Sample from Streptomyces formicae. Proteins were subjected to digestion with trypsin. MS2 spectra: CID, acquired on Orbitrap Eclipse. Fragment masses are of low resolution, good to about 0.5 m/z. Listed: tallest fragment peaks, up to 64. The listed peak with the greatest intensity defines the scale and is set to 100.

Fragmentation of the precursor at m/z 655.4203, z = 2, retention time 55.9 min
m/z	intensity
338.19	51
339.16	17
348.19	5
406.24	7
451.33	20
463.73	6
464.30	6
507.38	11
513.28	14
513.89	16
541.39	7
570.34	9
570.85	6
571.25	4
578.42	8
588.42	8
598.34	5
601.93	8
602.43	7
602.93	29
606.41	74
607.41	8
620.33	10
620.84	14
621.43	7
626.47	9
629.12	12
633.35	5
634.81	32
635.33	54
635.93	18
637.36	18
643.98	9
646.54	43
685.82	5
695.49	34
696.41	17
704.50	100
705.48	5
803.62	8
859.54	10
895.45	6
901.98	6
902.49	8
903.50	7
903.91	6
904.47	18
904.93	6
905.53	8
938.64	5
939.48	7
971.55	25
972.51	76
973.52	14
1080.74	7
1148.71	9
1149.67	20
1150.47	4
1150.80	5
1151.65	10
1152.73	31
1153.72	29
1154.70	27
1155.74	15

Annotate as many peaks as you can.
406.24 (b1), 451.33 (y1), 507.38 (b2), 578.42 (a3), 588.42 (b3-18), 606.41 (b3), 646.54 (prec-18^2), 704.50 (y4), 705.48 (y4 isotope), 803.62 (y5), 859.54 (b6), 904.47 (y6)

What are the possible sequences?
{"(+304.21)-TTVPGVK(+304.21)": "high, 95%"}

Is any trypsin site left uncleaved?
The peptide contains none.

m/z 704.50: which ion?
m/z 704.50 is identified as y4, representing the last 4 residues (PGVK), charge 1+.